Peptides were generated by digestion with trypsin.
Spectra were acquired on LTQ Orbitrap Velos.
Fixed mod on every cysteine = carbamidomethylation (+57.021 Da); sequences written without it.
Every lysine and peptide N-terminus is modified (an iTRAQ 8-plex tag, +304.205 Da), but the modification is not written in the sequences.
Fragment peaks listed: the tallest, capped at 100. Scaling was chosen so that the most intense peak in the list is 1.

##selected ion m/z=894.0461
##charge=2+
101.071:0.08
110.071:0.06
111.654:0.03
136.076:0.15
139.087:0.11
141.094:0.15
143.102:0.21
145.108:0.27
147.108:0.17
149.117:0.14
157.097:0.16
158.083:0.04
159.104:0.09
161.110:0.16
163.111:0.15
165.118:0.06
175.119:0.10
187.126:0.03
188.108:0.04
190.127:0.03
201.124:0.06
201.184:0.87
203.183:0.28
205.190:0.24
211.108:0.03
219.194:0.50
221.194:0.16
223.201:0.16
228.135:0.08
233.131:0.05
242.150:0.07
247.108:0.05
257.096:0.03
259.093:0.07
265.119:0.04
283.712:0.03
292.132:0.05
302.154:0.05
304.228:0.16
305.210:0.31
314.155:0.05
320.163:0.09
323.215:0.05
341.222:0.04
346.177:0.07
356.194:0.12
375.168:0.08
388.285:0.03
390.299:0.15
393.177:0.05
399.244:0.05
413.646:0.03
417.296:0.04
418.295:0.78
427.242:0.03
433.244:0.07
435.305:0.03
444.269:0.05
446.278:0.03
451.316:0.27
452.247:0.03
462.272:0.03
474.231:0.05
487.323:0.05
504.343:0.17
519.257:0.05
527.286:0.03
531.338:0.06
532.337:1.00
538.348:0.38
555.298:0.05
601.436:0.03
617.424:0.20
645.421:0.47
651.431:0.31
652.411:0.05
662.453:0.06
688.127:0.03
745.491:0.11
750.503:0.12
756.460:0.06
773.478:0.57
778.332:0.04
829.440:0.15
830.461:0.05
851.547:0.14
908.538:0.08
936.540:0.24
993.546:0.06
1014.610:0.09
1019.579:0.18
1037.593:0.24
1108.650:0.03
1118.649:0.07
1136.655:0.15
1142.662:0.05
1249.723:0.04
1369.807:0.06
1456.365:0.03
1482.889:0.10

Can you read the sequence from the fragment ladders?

Precursor m/z = 894.0461, charge = 2+, neutral mass = 1786.078 Da.

For the y series, read from the C-terminus and start from water plus a proton (19.018):
y1 451.316: +432.298 = K(+304.21)
y2 538.348: +87.032 = S
y3 651.431: +113.083 = L/I
y4 750.503: +99.072 = V
y5 851.547: +101.044 = T
y6 1014.610: +163.063 = Y
y7 1142.662: +128.052 = Q
Last y ion to whole peptide (MH+): 644.42 = a gap, left open

b ladder (N-terminus first), start = proton (1.007):
b1 418.295: +417.288 = L/I with the terminal +304.21
b2 532.337: +114.042 = N
b3 645.421: +113.084 = L/I
b4 773.478: +128.057 = Q
b5 936.540: +163.062 = Y
b6 1037.593: +101.053 = T
b7 1136.655: +99.062 = V
Last b -> MH+ - H2O (whole peptide): 632.42 = a gap, left open

This spectrum was matched to LNLQYTVLSK, which has a computed mass of 1786.081 Da. These steps cannot tell L from I.

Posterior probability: 99%
Fragment assignments:
  532.337 b2
  418.295 b1
  773.478 b4
  645.421 b3
  538.348 y2
  651.431 y3
  305.210 cleaved tag
  451.316 y1
  936.540 b5
  1037.593 b6
  617.424 a3
  1019.579 b6-18
  504.343 a2
  136.076 Imm-Y
  390.299 a1
  1136.655 b7
  851.547 y5
  356.194 int(NLQ)
  750.503 y4
  1014.610 y6
  228.135 int(NL)
  101.071 Imm-Q
  1118.649 b7-18
  242.150 int(LQ)
  201.124 int(TV)
  1142.662 y7
  393.177 int(QYT)
  247.108 int(YT-18)
  519.257 int(NLQY)
  265.119 int(YT)